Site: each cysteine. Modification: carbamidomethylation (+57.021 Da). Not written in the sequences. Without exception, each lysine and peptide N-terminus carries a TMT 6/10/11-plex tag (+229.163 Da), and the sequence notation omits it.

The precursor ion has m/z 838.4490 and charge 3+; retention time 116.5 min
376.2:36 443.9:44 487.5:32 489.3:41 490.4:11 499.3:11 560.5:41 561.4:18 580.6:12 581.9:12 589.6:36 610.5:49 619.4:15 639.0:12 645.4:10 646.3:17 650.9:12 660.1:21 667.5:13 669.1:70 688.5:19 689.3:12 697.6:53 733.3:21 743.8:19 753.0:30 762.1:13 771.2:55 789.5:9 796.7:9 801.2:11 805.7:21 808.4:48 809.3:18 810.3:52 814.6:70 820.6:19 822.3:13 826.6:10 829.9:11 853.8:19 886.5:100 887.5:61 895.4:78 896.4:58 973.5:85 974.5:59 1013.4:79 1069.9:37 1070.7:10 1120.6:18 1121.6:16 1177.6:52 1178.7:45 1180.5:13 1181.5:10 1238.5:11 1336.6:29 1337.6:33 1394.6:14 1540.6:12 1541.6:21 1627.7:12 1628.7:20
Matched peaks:
mz,ion
376.2,y1
489.3,y2
560.5,y3
789.5,y5
886.5,y6
443.9,y6++
973.5,y7
487.5,y7++
1120.6,y8
1177.6,y9
589.6,y9++
639.0,y10++
667.5,y11++
810.3,y14++
645.4,b5
808.4,b6
895.4,b7
1180.5,b10
619.4,b11++
1336.6,b12
669.1,b12++
697.6,b13++
1540.6,b14
771.2,b14++
1627.7,b15
814.6,b15++
1013.4,b19++
801.2,y14-H2O++
610.5,b11-H2O++
688.5,y4 or b13-H2O++
853.8,y15++ or b16-H2O++
490.4,y2 iso1
561.4,y3 iso1
809.3,b6 iso1
887.5,y6 iso1
974.5,y7 iso1
1121.6,y8 iso1
1178.7,y9 iso1
1181.5,b10 iso1
Sequence: GSPSSYSPSTGVGFSPTQALK, very high
Formula: C106[13C]8H179N25[15N]2O36
Theoretical neutral mass: 2512.3215 Da
Matched intensity: 76%
From protein: Serine/threonine-protein kinase SIK3 (SIK3, Q9Y2K2)
Protein positions: 901-921
Taxon: Homo sapiens
Observed mass: 2512.325 Da

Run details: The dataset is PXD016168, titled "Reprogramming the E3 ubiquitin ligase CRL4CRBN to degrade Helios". Biological source: Homo sapiens. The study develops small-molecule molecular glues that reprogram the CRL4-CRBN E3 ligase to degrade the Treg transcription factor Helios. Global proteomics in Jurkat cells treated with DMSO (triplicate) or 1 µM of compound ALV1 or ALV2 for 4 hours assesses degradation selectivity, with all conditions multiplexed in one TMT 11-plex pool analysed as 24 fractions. The sample: run type: fraction series; strain: Jurkat; material: cells; health: T-cell acute lymphoblastic leukemia cell line; time: 4 hours; tmt channels: vehicle (DMSO) x3, ALV1 1 µM, ALV2 1 µM; fraction: 6. The peptides come from proteins digested with trypsin. Run on Orbitrap Fusion Lumos, fragmented with CID. Fragment m/z values are accurate only to about 0.5.